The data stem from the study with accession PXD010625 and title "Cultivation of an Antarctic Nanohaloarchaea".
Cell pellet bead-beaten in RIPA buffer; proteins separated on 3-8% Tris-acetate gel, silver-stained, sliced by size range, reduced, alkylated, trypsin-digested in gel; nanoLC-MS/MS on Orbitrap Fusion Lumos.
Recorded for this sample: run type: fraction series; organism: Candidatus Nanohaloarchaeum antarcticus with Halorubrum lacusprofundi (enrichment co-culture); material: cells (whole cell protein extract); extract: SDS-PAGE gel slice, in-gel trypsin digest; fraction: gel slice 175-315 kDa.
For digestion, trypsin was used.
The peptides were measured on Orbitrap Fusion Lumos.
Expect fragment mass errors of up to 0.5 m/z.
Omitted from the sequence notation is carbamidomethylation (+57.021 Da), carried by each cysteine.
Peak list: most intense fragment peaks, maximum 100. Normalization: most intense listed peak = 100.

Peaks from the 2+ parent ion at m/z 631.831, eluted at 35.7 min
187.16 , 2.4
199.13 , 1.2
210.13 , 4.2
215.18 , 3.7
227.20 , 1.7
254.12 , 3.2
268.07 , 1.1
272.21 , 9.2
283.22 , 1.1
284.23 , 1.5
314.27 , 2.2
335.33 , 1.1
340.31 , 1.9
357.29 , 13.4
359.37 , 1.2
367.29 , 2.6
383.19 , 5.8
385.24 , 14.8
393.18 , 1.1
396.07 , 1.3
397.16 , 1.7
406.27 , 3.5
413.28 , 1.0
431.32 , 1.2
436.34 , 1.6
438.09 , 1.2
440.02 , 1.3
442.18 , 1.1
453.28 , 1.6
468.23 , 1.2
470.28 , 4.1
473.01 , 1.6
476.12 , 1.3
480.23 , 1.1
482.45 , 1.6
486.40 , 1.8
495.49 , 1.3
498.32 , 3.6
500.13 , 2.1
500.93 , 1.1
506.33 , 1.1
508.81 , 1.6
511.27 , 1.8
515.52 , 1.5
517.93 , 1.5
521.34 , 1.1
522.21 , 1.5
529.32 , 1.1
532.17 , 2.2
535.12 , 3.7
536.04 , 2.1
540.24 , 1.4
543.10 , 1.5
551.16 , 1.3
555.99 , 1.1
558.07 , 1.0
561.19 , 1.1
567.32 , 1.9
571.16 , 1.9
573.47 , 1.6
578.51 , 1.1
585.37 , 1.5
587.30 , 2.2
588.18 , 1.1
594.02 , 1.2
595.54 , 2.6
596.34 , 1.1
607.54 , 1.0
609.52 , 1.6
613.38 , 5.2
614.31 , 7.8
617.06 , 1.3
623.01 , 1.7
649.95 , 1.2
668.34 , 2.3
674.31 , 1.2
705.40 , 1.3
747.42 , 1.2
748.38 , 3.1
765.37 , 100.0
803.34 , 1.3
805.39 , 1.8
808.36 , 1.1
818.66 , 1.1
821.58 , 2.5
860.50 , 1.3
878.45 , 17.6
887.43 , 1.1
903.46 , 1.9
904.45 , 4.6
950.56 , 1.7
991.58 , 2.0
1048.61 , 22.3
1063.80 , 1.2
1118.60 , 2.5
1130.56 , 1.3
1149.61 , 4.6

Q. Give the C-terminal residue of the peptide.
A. R, that is, arginine.

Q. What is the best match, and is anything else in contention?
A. ITGLIPFDACR (very strong)

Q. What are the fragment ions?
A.
a2	187.16
b2	215.18
b3-H2O	254.12
b3	272.21
a4	357.29
b4-H2O	367.29
y6²⁺	383.19
b4	385.24
y3	406.27
a5	470.28
b5	498.32
b6	595.54
b6 13C	596.34
y5	668.34
y6-NH3	748.38
y6	765.37
y7	878.45
y9	1048.61
y10	1149.61

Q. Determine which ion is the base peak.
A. For m/z 765.37, the assignment is y6: the last 6 residues (PFDACR), charge 1+.

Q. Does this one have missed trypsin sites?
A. Zero.